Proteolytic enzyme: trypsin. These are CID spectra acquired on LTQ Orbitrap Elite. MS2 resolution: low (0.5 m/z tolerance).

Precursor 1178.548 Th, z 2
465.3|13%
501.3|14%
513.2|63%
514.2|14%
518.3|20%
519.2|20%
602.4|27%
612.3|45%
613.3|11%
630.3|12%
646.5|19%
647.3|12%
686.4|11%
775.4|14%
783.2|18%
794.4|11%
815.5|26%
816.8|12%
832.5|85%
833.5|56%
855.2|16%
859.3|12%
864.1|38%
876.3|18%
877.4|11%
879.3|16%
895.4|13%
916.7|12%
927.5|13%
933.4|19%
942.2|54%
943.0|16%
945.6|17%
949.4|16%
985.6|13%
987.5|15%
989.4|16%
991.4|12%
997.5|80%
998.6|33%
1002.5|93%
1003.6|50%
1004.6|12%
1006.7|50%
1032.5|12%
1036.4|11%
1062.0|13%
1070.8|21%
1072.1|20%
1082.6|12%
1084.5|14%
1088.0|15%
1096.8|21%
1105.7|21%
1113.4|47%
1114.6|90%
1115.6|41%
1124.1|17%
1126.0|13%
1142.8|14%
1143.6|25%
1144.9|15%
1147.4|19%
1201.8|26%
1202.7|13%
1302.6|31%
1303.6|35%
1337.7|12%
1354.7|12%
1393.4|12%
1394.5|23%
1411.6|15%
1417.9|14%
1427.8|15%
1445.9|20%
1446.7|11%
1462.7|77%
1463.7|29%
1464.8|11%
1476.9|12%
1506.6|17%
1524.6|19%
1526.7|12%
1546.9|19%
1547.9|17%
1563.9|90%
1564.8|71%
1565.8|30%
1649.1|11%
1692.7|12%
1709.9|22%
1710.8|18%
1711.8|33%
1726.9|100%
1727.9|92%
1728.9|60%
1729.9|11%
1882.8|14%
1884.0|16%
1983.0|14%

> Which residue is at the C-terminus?
K (lysine).

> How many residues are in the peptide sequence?
It contains 20 residues.

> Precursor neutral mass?
Using (m/z − 1.00728) × 2, the mass is 2355.081 Da.

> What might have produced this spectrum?
* ESEQGVYTC(+57.02)TAQGIWKNEQK (confidence 0.99)

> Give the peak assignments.
518.3 = y4; 646.5 = y5; 832.5 = y6; 945.6 = y7; 1002.5 = y8; 1201.8 = y10; 1302.6 = y11; 1462.7 = y12; 1563.9 = y13; 1726.9 = y14; 864.1 = y14 2+; 1882.8 = y16; 942.2 = y16 2+; 1070.8 = y18 2+; 630.3 = b6; 1354.7 = b12; 1411.6 = b13; 1524.6 = b14; 501.3 = y4-NH3; 815.5 = y6-NH3; 927.5 = y7-H2O; 985.6 = y8-NH3; 1709.9 = y14-NH3; 513.2 = b5-H2O; 612.3 = b6-H2O; 775.4 = b7-H2O; 876.3 = b8-H2O; 1036.4 = b9-H2O; 1393.4 = b13-H2O; 1394.5 = b13-NH3; 1506.6 = b14-H2O; 1692.7 = b15-H2O; 602.4 = a6; 833.5 = y6 iso1; 1003.6 = y8 iso1; 1202.7 = y10 iso1; 1463.7 = y12 iso1; 1564.8 = y13 iso1; 1727.9 = y14 iso1